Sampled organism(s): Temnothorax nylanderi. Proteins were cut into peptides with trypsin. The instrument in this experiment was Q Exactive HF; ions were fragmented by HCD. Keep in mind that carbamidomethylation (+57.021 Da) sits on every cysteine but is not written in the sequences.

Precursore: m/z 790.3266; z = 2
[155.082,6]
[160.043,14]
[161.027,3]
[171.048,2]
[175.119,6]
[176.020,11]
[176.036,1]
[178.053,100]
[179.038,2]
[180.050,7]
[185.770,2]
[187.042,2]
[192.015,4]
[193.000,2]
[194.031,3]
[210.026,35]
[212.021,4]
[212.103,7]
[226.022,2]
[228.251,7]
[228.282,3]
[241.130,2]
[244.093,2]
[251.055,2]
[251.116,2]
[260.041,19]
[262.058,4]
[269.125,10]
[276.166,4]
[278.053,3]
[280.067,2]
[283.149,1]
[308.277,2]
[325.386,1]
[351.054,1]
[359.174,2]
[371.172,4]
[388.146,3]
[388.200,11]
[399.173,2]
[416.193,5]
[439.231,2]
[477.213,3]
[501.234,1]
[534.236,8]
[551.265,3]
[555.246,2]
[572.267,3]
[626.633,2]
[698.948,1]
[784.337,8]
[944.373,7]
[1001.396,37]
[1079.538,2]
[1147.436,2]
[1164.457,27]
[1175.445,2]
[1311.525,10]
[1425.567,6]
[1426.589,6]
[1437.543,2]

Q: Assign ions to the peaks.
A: 1001.396 [y8]; 1164.457 [y9]; 388.200 [a4]; 269.125 [b3]; 1311.525 [y10]; 784.337 [y6]; 944.373 [y7]; 175.119 [y1]; 155.082 [b2]; 1425.567 [y11]; 416.193 [b4]; 276.166 [y2]; 439.231 [y3]; 241.130 [a3]; 359.174 [internal-PNF]; 1147.436 [y9-NH3]; 251.116 [b3-H2O]

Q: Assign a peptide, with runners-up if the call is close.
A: GPNFYGCGCQYTR [confident]

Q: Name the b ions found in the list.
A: b2, b3 and b4.